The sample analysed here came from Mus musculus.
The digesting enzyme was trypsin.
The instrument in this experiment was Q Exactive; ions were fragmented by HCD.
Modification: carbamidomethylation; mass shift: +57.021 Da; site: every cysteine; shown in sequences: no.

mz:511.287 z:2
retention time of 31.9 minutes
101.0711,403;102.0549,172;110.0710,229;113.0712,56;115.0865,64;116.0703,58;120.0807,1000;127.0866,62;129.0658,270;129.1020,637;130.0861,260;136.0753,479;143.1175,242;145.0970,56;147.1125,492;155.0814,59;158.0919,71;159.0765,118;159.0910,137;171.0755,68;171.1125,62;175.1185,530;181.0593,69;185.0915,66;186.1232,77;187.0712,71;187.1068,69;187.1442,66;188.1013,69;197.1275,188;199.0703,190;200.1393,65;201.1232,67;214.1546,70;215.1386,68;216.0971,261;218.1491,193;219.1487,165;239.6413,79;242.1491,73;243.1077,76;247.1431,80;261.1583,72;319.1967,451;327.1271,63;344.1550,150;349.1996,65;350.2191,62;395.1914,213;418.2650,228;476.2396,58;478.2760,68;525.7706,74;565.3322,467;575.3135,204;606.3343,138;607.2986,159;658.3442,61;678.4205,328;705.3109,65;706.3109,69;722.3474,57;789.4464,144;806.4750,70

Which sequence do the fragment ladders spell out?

The 2+ precursor ion, m/z 511.287, has neutral mass 1020.559 Da.

y series, read from the C-terminus, starting from water plus a proton (19.018):
y1 147.1125: +128.0947 = K
y2 218.1491: +71.0366 = A
y3 319.1967: +101.0476 = T
y4 418.2650: +99.0683 = V
y5 565.3322: +147.0672 = F
y6 678.4205: +113.0883 = L/I
y7 806.4750: +128.0545 = Q
Delta mass, final y ion to intact peptide (MH+): 215.09 = a mass that would fit N + T, or Q + S

b fragments, read from the N-terminus, starting with one proton (1.007):
b2 216.0971: +215.0898 = a mass that would fit N + T, or Q + S
b3 344.1550: +128.0579 = Q

These steps get as far as (215.0898 Da)QLFVTAK, leaving the gaps open. Leu and Ile weigh the same, so both are written L.

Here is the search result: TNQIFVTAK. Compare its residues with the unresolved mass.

215.0898 Da is TN, whose residues add up to 215.091.
The peptide's calculated mass is 1020.560 Da.

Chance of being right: 99%
Matched peaks: y1 at 147.1125, y2 at 218.1491, y3 at 319.1967, y4 at 418.2650, y5 at 565.3322, y6 at 678.4205, y7 at 806.4750, b2 at 216.0971, b3 at 344.1550, y1-H2O at 129.1020, y1-NH3 at 130.0861, y2-H2O at 200.1393, y2-NH3 at 201.1232, y7-NH3 at 789.4464, b2-NH3 at 199.0703, b3-NH3 at 327.1271, a2 at 188.1013, internal QI-CO at 214.1546, internal FV-CO at 219.1487, internal QI at 242.1491, internal NQ at 243.1077, internal FV at 247.1431, internal IF at 261.1583, immonium Q at 101.0711, immonium F at 120.0807
Further peaks fit a co-eluting peptide: HVLQQFADNDVSR, charge 3, m/z 510.25; its peaks: y1 at 175.1185, b3 at 350.2191, b4 at 478.2760, b5 at 606.3343, y6 at 705.3109